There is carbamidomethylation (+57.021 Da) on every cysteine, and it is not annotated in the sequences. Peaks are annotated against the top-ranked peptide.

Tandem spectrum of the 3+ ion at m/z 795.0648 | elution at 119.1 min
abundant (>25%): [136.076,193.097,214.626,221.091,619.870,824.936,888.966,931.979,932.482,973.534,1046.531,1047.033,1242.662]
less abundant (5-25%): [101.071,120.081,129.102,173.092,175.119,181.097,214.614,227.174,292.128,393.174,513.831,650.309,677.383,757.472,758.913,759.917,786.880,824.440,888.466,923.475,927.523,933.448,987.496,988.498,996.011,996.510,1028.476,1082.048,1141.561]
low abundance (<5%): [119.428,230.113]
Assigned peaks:
y10^2	619.870
y15^2+i	932.482
a2	193.097
y15^2	931.979
y17^2+i	1047.033
b2	221.091
imm(Y)	136.076
y17^2	1046.531
y13^2+i	824.936
y1	175.119
y18^2	1082.048
y13^2	824.440
b3	292.128
y6	757.472
y14^2	888.466
y16^2	996.011
y16-NH3^2	987.496
y8^2	513.831
y12^2	758.913
y15-NH3^2	923.475
imm(F)	120.081
internal AT	173.092
y11^2	677.383
imm(Q)	101.071
b4	393.174
internal TQ	230.113
Peptide call: GYATQSQMYDPDRIPFPLKR (confidence 99%)
Theoretical neutral mass: 2382.1791 Da
Precursor error: -2.7 ppm
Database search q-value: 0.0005
Measured neutral mass: 2382.173 Da

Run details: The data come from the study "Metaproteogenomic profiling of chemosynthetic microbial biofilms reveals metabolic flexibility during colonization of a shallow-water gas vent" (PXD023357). Recorded for this sample: organism: microbial mat metagenome (Epsilon- and Gammaproteobacteria); material: filamentous microbial biofilm; setting: shallow-water marine gas vent, about 3 m depth; extract: total protein, Laemmli buffer and urea, in-gel trypsin digest; method: label-free nanoLC-MS/MS, C18, Q Exactive HF, data-dependent acquisition. The digesting enzyme was trypsin.